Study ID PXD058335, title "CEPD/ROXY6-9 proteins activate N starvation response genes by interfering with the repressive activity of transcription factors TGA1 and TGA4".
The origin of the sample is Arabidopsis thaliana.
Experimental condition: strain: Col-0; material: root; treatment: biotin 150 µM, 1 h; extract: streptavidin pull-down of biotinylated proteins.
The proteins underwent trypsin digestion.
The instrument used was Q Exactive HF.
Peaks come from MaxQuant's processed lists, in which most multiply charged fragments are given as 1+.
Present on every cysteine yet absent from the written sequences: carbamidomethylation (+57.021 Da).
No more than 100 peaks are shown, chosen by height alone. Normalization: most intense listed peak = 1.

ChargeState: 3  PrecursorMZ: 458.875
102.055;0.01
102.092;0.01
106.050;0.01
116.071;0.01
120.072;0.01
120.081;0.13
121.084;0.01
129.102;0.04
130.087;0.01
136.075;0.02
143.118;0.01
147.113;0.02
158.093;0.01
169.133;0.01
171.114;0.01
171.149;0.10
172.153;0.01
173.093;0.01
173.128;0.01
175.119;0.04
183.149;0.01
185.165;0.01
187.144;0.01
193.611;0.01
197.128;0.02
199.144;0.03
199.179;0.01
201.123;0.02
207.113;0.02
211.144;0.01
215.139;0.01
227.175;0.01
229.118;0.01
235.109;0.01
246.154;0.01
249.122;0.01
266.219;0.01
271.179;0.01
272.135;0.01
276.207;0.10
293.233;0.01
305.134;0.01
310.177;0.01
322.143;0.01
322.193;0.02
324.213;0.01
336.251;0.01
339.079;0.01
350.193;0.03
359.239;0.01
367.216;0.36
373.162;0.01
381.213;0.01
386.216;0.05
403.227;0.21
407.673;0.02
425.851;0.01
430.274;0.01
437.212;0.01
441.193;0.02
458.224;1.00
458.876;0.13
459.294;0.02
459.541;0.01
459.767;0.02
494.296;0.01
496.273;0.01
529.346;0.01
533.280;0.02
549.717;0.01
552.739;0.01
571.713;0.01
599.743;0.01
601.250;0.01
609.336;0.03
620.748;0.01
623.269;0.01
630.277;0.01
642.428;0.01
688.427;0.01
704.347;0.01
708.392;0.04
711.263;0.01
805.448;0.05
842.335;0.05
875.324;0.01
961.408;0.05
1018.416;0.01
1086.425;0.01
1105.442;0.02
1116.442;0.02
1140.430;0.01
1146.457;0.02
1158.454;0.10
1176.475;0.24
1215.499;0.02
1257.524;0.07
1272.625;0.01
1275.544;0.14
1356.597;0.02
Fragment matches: 120.081 immonium F, 121.084 immonium F isotope, 143.118 int VA-CO, 158.093 y1-NH3, 171.114 int VA, 171.149 a2, 172.153 a2 isotope, 175.119 y1, 193.611 y3^2+, 199.144 b2, 207.113 int SF-CO, 235.109 int SF, 272.135 y2-NH3, 386.216 y3, 425.851 y11^3+, 458.876 precursor^3+, 533.280 y4, 704.347 y6, 842.335 b8, 1018.416 y8, 1105.442 y9, 1158.454 y10-H2O, 1176.475 y10, 1257.524 y11-H2O, 1275.544 y11
Top candidate: VVASFEGNFPNR plus a calcium ion in place of two protons (+37.947 Da), site not determined (0.90)